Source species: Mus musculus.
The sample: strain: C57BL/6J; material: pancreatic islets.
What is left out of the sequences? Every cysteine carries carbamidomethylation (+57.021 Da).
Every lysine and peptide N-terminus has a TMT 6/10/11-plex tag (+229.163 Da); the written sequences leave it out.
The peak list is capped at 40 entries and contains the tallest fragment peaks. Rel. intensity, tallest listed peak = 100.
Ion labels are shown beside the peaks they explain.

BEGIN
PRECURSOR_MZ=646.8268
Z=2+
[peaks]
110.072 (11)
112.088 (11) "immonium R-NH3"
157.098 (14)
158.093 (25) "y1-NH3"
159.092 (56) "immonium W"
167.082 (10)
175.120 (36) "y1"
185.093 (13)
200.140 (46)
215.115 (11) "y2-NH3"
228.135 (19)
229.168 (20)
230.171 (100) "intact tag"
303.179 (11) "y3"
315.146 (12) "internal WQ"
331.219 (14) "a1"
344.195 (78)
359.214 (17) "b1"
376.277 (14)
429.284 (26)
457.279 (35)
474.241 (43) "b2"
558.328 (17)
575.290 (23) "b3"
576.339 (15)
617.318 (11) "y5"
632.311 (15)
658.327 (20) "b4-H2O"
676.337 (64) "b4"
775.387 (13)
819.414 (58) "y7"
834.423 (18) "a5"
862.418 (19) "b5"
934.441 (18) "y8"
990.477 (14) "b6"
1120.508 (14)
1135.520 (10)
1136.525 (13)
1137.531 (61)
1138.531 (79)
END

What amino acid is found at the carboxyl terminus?
R = arginine.

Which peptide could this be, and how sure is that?
Q[Deamidated]N[Deamidated]TTWQAGR, confident, 99%